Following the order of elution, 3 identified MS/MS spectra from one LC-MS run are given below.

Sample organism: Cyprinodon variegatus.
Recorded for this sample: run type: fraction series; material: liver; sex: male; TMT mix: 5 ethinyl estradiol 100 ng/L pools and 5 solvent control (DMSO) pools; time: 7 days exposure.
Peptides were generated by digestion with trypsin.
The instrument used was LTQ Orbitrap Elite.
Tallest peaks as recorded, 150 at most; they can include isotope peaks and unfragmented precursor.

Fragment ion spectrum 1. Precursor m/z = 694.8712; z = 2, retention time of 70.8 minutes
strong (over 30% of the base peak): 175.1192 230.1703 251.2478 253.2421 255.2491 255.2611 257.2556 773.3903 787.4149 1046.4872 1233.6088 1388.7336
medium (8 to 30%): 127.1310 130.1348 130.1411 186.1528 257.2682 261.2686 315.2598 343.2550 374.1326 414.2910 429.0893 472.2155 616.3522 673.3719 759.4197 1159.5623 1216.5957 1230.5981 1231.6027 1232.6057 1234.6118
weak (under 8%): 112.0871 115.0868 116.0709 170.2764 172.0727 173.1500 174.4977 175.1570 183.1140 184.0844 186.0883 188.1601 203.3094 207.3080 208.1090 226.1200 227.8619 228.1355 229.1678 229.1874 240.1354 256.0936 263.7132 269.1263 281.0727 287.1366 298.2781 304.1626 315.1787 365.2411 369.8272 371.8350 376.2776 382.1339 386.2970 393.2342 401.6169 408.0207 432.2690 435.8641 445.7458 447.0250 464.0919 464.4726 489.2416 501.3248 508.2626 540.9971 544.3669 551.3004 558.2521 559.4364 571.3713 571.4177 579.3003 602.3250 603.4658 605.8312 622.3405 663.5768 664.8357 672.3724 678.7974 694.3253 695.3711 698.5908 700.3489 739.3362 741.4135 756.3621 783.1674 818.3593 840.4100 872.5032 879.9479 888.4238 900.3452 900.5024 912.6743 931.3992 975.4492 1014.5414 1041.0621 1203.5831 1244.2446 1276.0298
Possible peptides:
  [+229.1629]-LASDGNINAER	99%
Annotated peaks:
230.1703 intact tag
787.4149 b6
773.3903 y7
1388.7336 p
175.1192 y1
1046.4872 y10
673.3719 b5
127.1310 reporter
343.2550 b1
759.4197 a6
315.2598 a1
616.3522 b4
130.1411 reporter
414.2910 b2
472.2155 y4-NH3
130.1348 reporter
374.1326 internal-SDGN
287.1366 y2-NH3
501.3248 b3
888.4238 y8
975.4492 y9
489.2416 y4
872.5032 a7
304.1626 y2
1014.5414 b8
756.3621 y7-NH3
112.0871 imm(R-NH3)
900.5024 b7
386.2970 a2
602.3250 y5

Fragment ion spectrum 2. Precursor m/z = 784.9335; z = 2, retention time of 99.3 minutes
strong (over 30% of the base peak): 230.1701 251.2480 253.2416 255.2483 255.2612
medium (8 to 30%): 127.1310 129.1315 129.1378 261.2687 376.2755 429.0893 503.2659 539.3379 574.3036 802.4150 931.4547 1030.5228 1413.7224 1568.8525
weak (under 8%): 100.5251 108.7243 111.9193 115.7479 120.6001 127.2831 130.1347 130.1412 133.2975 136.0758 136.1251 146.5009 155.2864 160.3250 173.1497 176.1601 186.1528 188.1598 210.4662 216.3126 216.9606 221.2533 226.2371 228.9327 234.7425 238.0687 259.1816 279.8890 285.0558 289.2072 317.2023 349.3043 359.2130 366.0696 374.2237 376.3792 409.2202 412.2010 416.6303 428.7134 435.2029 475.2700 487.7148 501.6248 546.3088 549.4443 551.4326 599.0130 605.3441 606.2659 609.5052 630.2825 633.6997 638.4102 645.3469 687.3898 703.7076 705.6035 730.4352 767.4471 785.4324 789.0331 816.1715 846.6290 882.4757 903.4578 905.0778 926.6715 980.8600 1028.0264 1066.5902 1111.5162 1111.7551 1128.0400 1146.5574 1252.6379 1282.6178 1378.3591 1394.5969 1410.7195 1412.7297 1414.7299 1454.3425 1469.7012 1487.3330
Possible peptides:
  [+229.1629]-SGEALDEVYK[+229.1629]	99%
Annotated peaks:
230.1701 intact tag
129.1315 reporter
802.4150 b6
129.1378 reporter
127.1310 reporter
1568.8525 p
931.4547 b7
503.2659 b3
574.3036 b4
376.2755 y1
539.3379 y2
1030.5228 b8
475.2700 a3
130.1347 reporter
317.2023 b1
130.1412 reporter
289.2072 a1
903.4578 a7
638.4102 y3
882.4757 y5
687.3898 b5
546.3088 a4
767.4471 y4
1066.5902 y7
136.0758 imm(Y)
374.2237 b2

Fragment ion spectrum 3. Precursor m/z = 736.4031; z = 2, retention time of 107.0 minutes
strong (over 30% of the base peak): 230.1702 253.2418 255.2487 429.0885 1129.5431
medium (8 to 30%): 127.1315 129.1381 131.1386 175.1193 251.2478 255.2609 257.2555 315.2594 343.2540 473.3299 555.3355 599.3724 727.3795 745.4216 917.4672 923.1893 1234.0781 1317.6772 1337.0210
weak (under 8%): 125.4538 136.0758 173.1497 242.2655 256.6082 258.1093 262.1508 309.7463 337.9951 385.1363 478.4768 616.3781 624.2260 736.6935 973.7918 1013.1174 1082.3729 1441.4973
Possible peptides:
  [+229.1629]-IPDGDEQILSR	99%
Annotated peaks:
230.1702 intact tag
1129.5431 y10
315.2594 a1
343.2540 b1
917.4672 y8
175.1193 y1
745.4216 y6
129.1381 reporter
555.3355 b3
127.1315 reporter
131.1386 reporter
727.3795 b5
385.1363 internal-PDGD
616.3781 y5
262.1508 y2